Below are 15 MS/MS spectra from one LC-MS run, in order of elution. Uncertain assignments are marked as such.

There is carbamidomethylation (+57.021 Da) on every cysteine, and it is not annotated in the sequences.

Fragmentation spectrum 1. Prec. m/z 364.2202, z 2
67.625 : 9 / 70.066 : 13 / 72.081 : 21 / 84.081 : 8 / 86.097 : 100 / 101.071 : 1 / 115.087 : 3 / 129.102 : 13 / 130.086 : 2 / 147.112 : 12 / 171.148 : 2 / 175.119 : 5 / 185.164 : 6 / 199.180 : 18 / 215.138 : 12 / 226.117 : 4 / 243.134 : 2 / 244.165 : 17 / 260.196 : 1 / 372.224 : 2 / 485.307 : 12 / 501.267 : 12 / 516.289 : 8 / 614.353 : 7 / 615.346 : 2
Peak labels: y1 = 147.112; y2 = 244.165; y4 = 372.224; y5 = 501.267; y6 = 614.353; y1-18 = 129.102; y1-17 = 130.086; a2 = 199.180; internal-LE-28 = 215.138; internal-GAP = 226.117; internal-LE = 243.134; imm P = 70.066; imm K-17 = 84.081; imm L/I = 86.097
Suggested sequence: LLEGAPK - 95%

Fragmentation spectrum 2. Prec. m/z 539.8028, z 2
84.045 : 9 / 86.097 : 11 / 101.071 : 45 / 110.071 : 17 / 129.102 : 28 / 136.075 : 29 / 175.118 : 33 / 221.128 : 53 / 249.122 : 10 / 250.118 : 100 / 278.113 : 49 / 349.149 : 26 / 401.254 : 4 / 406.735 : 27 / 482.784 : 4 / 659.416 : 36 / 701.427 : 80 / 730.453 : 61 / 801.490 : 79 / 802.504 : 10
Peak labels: y1 = 175.118; y6 = 659.416; y7 = 730.453; y8 = 801.490; y8^2+ = 401.254; y9^2+ = 482.784; b2 = 278.113; b3 = 349.149; a2 = 250.118; imm L/I = 86.097; imm Y = 136.075
Suggested sequence: NYAAGSLVKR - 99%

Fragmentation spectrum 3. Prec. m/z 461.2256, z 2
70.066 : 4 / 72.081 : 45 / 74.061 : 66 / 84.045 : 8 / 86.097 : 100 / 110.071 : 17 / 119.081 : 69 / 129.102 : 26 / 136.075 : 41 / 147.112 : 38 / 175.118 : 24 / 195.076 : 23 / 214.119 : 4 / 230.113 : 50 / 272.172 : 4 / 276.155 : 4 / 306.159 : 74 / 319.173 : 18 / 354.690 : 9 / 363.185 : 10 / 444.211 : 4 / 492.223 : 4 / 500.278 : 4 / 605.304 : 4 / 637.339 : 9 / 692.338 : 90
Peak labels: y1 = 175.118; y2 = 306.159; y4 = 492.223; y5 = 605.304; y6 = 692.338; b2 = 230.113; a1 = 74.061; imm Q-17 = 84.045; imm L/I = 86.097
Suggested sequence: TQSLADMR - 99%

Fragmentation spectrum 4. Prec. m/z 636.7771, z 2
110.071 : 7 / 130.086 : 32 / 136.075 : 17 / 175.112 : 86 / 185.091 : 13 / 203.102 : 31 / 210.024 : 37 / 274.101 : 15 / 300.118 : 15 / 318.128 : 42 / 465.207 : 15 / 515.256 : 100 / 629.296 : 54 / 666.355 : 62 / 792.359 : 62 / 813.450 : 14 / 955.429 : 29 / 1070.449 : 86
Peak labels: y5 = 515.256; y6 = 629.296; y7 = 792.359; y8 = 955.429; y9 = 1070.449; b2 = 203.102; b3 = 318.128; b2-18 = 185.091; b3-18 = 300.118; imm Y = 136.075
Suggested sequence: TTDYYNPGADR - 99%

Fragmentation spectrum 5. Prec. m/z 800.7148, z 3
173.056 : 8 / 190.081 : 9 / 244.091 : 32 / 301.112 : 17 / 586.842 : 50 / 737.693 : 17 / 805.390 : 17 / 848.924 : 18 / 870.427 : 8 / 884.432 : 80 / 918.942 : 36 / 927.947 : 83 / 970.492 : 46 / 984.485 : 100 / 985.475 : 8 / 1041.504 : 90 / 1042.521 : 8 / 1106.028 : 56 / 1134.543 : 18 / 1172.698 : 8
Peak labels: y2 = 190.081; b16^2+ = 805.390; b17^2+ = 848.924; b18^2+ = 884.432; b19^2+ = 927.947; b20^2+ = 984.485; b21^2+ = 1041.504; b22^2+ = 1106.028; b23^2+ = 1134.543; y2-17 = 173.056; y3-18 = 301.112; b19-18^2+ = 918.942; internal-NE = 244.091
Suggested sequence: TPARPLSAADDGREATSASLNEGN - 90%

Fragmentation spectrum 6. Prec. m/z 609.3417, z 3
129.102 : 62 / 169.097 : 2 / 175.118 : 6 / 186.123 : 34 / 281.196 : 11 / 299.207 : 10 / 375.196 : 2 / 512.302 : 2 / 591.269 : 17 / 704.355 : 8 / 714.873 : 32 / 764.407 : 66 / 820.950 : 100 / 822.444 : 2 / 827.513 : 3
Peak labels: y1 = 175.118; y3 = 375.196; y5 = 591.269; y6 = 704.355; y13^2+ = 714.873; y14^2+ = 764.407; y15^2+ = 820.950; b2 = 186.123; b3 = 299.207; b10^2+ = 512.302; b2-17 = 169.097; b3-18 = 281.196
Suggested sequence: GKLVSRPVGEVLSEAER - 99%

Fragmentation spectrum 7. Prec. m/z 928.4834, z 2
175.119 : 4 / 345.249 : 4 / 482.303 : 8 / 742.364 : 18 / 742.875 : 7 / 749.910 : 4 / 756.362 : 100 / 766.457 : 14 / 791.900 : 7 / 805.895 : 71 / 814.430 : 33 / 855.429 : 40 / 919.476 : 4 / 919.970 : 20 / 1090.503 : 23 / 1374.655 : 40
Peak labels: y3 = 345.249; y4 = 482.303; y7 = 766.457; y13^2+ = 749.910; y14^2+ = 814.430; b9 = 1090.503; b12 = 1374.655; b13^2+ = 756.362; b14^2+ = 805.895; b15^2+ = 855.429; parent-18^2+ = 919.476; parent-17^2+ = 919.970
Suggested sequence: IDEYRNALDNGLHVVK - 90%

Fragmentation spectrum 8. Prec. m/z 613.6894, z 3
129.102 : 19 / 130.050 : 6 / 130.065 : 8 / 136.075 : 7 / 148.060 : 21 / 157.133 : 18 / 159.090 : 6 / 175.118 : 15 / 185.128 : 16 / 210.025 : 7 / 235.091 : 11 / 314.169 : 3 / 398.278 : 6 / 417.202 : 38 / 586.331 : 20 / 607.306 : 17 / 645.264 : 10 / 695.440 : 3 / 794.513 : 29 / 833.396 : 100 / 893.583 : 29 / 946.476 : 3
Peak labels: y1 = 175.118; y5 = 607.306; y7 = 833.396; y7^2+ = 417.202; y8 = 946.476; b4 = 398.278; b7 = 695.440; b8 = 794.513; b9 = 893.583
Suggested sequence: KLGVPVTVVIPETTTER - 90%

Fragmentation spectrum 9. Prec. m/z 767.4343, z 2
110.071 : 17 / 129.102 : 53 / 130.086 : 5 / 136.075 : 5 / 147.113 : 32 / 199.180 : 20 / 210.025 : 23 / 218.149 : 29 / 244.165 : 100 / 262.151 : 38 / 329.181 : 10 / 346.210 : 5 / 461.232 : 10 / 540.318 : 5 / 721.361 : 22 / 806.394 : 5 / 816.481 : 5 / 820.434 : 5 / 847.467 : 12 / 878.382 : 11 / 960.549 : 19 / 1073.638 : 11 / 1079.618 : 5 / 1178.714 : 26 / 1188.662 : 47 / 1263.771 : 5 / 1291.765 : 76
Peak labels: y1 = 147.113; y2 = 218.149; y3 = 346.210; y4 = 461.232; b7 = 847.467; b8 = 960.549; b9 = 1073.638; b10 = 1188.662; y1-18 = 129.102; y1-17 = 130.086; y3-17 = 329.181; a2 = 199.180; imm Y = 136.075
Suggested sequence: LLRDYSVLLDQAK - 99%

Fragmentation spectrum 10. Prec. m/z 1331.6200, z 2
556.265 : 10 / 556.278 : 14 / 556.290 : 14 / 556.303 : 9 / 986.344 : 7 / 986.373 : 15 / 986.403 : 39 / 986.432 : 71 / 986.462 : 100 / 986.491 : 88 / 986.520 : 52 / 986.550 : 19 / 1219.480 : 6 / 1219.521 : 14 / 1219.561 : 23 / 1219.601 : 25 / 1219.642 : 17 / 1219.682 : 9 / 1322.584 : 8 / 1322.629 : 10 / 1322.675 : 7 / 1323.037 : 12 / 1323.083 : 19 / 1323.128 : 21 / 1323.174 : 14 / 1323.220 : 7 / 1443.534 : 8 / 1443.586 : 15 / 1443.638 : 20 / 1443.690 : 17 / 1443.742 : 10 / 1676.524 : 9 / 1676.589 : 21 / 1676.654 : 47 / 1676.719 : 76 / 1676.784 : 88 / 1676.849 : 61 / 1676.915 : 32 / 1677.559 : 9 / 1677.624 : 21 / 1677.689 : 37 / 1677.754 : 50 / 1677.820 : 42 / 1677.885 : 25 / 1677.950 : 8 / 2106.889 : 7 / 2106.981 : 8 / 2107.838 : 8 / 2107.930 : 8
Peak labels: y11 = 1219.601; y16 = 1676.784; y20 = 2106.981; b5 = 556.278; b9 = 986.462; b14 = 1443.638; parent-18^2+ = 1322.629; parent-17^2+ = 1323.128
Suggested sequence: VQRGDIMADGPSTDMGELALGQNMR - 60%

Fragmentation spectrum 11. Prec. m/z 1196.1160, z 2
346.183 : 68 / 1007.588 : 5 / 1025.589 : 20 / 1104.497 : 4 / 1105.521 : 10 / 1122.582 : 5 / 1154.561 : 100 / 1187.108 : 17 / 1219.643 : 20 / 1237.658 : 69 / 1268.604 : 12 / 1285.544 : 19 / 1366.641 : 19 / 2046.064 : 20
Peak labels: y3 = 346.183; y9 = 1025.589; y11 = 1237.658; b10 = 1154.561; b12 = 1366.641; b18 = 2046.064; y9-18 = 1007.588; y10-18 = 1122.582; y11-18 = 1219.643; parent-18^2+ = 1187.108
Suggested sequence: KFEFSSLVTDPDIRVPVDGNR - 60%

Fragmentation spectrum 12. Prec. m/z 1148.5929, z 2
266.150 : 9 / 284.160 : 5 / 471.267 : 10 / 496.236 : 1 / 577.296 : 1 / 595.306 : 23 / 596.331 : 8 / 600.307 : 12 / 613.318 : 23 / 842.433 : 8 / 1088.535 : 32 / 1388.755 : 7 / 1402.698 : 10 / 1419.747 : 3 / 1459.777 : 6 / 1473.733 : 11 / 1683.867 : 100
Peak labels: y4 = 471.267; y5 = 600.307; y9 = 1088.535; y12 = 1402.698; y13 = 1473.733; y15 = 1683.867; y15^2+ = 842.433; b6 = 613.318; b5-18 = 496.236; b6-18 = 595.306; internal-PSV-18 = 266.150; internal-PSV = 284.160
Suggested sequence: LTDPSVPIASNLPLYDEPAQR - 90%

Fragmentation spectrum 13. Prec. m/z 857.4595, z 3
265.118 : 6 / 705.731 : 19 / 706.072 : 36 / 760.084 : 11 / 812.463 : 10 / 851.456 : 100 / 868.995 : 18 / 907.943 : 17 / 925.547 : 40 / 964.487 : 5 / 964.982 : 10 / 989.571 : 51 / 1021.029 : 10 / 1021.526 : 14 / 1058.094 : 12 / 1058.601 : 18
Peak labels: y16^2+ = 812.463; y17^2+ = 868.995; y18^2+ = 925.547; y19^2+ = 989.571; y20^2+ = 1058.094; b15^2+ = 907.943; b16^2+ = 964.487; b17^2+ = 1021.029; a2 = 265.118; parent-18^3+ = 851.456; b16^2+ isotope = 964.982; b17^2+ isotope = 1021.526; y20^2+ isotope = 1058.601
Suggested sequence: EYYHQLIARPADLEDILLAGAAK - 90%

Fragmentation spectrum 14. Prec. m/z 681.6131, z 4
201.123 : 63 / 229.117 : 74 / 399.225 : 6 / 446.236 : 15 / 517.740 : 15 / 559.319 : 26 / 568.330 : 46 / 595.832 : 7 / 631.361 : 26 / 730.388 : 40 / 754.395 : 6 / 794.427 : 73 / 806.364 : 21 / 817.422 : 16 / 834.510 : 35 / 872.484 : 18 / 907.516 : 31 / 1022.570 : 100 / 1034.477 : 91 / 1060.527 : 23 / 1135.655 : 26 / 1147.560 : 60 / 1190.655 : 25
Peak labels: y5 = 631.361; y6 = 794.427; y7 = 907.516; y10 = 1190.655; y10^2+ = 595.832; b6 = 806.364; b8 = 1034.477; b8^2+ = 517.740; b9 = 1147.560
Suggested sequence: LEREYDLDLITTAPSVIYELELK - 45%; LEREYDLDLITTAPSVIYEIELK - 45%
Probably co-isolated: DLLGMFIGELKK, charge 2, m/z 682.39; its peaks: b2 = 229.117; b4 = 399.225; y7 = 834.510; y9 = 1022.570; y10 = 1135.655

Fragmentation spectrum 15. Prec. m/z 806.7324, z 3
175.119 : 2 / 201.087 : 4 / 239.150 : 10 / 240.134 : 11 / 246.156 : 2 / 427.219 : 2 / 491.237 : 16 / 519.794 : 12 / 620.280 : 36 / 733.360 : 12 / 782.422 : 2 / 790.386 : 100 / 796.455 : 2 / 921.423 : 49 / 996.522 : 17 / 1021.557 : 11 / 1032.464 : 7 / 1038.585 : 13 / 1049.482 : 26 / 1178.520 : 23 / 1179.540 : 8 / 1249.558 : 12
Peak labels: y1 = 175.119; y2 = 246.156; y4 = 491.237; y5 = 620.280; y6 = 733.360; y7 = 790.386; y8 = 921.423; y9 = 1049.482; y10 = 1178.520; y11 = 1249.558; b7 = 796.455; b9 = 1038.585; b9^2+ = 519.794; y9-17 = 1032.464; b2-18 = 239.150; b2-17 = 240.134; b9-17 = 1021.557; internal-AE = 201.087; internal-PITD = 427.219
Suggested sequence: QKPITDLLEMAEQMGIENMAR - 99%

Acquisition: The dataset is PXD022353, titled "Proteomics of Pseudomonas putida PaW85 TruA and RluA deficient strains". Biological source: Pseudomonas putida KT2440. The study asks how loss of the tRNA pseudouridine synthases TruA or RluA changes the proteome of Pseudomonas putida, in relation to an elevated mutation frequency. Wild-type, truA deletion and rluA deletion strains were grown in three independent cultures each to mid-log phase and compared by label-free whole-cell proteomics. The sample was digested using trypsin. Source instrument: LTQ Orbitrap XL.